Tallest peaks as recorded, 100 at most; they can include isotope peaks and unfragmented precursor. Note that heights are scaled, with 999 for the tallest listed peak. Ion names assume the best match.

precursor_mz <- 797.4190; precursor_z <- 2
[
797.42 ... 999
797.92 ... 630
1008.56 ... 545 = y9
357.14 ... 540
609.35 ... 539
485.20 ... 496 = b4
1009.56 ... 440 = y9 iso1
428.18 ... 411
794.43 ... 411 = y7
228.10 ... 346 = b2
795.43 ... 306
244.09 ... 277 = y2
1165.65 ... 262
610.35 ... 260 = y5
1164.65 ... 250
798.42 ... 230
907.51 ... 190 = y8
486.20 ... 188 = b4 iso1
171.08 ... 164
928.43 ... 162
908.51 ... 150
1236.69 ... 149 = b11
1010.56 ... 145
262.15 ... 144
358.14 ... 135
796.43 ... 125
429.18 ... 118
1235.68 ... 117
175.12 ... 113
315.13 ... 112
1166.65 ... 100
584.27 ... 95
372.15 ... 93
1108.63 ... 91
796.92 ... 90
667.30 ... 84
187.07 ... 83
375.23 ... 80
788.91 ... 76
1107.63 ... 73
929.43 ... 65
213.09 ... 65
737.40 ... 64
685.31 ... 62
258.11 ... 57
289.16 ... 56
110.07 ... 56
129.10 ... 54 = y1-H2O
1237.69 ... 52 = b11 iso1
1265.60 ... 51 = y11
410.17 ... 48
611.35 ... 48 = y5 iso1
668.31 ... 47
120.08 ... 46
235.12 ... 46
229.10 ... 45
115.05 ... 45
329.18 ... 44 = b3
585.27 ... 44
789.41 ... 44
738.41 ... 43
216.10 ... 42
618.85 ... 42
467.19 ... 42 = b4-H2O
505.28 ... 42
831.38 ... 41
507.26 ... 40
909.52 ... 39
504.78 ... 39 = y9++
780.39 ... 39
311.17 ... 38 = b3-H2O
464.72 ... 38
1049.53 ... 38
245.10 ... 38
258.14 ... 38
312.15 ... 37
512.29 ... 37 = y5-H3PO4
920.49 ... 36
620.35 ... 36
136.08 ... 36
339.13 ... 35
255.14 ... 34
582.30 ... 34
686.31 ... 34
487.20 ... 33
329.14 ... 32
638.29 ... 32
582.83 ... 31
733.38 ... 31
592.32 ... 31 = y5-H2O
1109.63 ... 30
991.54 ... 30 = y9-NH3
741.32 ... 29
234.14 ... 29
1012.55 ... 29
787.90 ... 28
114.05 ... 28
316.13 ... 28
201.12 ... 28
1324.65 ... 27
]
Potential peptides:
1) LNTRTTILAAT[Phospho]NPK	probable
Chemical formula: C65H117N20O24P
Monoisotopic mass: 1592.8287 Da
Precursor mass error: -3.3 ppm
Cleavages seen: 9 of 13
Source protein: DNA helicase MCM9 (MCM9, Q9NXL9)
Protein positions: 447-460
Species: Homo sapiens
Neutral mass: 1592.823 Da

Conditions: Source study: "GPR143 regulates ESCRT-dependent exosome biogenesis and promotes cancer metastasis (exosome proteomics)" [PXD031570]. The sample comes from Homo sapiens. Conditions of this sample: strain: MCF7; material: exosomes. Acquisition was done on Q Exactive. MS2 resolution: low (0.5 m/z tolerance).